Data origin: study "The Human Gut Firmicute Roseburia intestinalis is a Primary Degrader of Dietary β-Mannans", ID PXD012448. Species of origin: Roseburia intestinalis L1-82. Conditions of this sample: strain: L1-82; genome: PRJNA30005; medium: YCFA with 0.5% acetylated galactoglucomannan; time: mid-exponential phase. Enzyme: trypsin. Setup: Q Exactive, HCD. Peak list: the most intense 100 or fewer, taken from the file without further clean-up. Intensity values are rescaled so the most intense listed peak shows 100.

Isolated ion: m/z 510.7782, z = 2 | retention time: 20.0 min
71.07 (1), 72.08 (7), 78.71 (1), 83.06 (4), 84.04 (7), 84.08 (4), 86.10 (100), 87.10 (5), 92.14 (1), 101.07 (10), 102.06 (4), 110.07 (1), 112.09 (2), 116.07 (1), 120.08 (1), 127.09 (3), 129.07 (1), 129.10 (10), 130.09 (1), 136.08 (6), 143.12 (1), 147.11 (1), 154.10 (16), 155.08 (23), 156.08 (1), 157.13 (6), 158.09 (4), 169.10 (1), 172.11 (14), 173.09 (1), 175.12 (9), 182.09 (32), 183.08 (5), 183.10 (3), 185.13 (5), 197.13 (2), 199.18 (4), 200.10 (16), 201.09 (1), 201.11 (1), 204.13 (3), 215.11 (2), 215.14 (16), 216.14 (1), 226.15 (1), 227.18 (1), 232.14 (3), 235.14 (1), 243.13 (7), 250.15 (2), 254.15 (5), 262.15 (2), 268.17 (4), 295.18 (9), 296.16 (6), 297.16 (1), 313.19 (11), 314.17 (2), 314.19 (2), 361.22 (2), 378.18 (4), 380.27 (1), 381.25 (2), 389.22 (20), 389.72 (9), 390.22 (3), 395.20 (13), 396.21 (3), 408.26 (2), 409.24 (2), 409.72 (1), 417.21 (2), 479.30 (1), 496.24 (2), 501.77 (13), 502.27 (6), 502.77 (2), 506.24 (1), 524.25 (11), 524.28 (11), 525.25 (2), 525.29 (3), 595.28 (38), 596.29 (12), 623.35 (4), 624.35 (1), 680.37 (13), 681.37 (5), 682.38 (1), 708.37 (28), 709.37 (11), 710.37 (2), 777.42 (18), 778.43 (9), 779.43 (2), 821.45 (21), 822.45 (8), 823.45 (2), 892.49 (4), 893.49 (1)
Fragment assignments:
84.04 imm E-H2O
86.10 imm L/I
87.10 imm L/I M+1
101.07 a1+
102.06 imm E
112.09 imm R-NH3
136.08 imm Y
157.13 internal AI-CO
158.09 y1-NH3+
172.11 a2+
173.09 internal AE-CO
175.12 y1+
182.09 b2-H2O+
183.08 b2-NH3+
183.10 b2-H2O+ M+1
185.13 internal AI
199.18 internal II-CO
200.10 b2+
201.09 internal AE
201.11 b2+ M+1
215.11 y2-NH3+
227.18 internal II
232.14 y2+
295.18 b3-H2O+
296.16 b3-NH3+
297.16 b3-NH3+ M+1
313.19 b3+
314.17 internal IAE
314.19 b3+ M+1
378.18 y3-NH3+
395.20 y3+
396.21 y3+ M+1
408.26 b4-H2O+
409.24 b4-NH3+
479.30 b5-H2O+
501.77 precursor-H2O++
502.27 precursor-H2O++ M+1
502.77 precursor-H2O++ M+2
506.24 y4-H2O+
524.25 y4+
525.25 y4+ M+1
595.28 y5+
596.29 y5+ M+1
708.37 y6+
709.37 y6+ M+1
710.37 y6+ M+2
821.45 y7+
822.45 y7+ M+1
823.45 y7+ M+2
892.49 y8+
893.49 y8+ M+1
Interpretation: QAIIAEYGR
Reliability: 99%
Modified residues: none
Molecular formula: C45H73N13O14
Calculated mass: 1019.5400 Da
Bonds covered: 8 of 8
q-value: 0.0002
From protein: Small ribosomal subunit protein uS15 (rpsO, C7GDK1)
Position in protein: 8-16
Species: Roseburia intestinalis
Measured neutral mass: 1019.542 Da
Order not fixed by the main ion series: none